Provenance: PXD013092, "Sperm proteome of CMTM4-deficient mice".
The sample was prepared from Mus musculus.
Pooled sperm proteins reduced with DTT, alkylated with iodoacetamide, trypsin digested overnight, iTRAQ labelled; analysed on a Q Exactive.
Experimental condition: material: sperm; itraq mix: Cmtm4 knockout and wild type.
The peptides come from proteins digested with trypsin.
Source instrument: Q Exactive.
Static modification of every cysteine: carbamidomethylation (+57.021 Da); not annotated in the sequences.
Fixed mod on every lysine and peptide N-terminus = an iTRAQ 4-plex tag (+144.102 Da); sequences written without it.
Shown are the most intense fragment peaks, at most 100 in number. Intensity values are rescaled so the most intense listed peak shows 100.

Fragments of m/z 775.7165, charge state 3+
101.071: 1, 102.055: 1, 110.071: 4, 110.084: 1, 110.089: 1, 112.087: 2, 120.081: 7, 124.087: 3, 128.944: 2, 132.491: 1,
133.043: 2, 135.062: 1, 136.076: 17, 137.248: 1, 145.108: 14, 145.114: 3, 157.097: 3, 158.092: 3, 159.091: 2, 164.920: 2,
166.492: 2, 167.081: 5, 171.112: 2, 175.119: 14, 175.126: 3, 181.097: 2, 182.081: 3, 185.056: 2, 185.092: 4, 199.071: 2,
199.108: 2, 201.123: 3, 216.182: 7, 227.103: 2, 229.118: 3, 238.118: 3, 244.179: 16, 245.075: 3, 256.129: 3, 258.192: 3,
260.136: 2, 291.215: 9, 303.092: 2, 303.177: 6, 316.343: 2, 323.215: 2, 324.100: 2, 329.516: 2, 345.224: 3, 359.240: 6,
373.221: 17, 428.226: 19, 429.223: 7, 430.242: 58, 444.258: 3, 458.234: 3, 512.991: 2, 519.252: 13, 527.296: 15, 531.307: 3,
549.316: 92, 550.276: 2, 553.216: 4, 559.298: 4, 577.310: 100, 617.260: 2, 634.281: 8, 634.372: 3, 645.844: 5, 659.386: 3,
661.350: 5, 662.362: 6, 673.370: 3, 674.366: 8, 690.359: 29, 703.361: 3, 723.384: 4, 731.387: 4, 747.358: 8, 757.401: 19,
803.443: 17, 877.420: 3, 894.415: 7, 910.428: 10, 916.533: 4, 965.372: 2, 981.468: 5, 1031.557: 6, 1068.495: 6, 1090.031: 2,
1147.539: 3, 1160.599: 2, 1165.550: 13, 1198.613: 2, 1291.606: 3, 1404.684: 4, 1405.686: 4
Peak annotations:
imm. Q	101.07
imm. E	102.06
imm. R-NH3	112.09
imm. Y	136.08
tag ion	145.11
y1-NH3	158.09
y1	175.12
int PSA-H2O	238.12
int PSA	256.13
y2	303.18
b3	428.23
y4	519.25
b4	527.30
y5-NH3	617.26
y5	634.28
a5	662.36
b5	690.36
y6	747.36
b6	803.44
y7	910.43
b7	916.53
y8	981.47
b8	1031.56
y9	1068.50
y10-H2O	1147.54
b9	1160.60
y10	1165.55
Proposed peptide: PADVYLIDEPSAYLDSEQR
Chance of being right: 99%
Modified residues: only the fixed ones; Monoisotopic mass: 2324.1294 Da; Backbone bonds with an ion: 15 of 18; Protein match: ATP-binding cassette sub-family E member 1 (Abce1, P61222); Residues: 479-497; Precursor neutral mass: 2324.128 Da; Residues the ladder does not order: P1-D3, S16-E17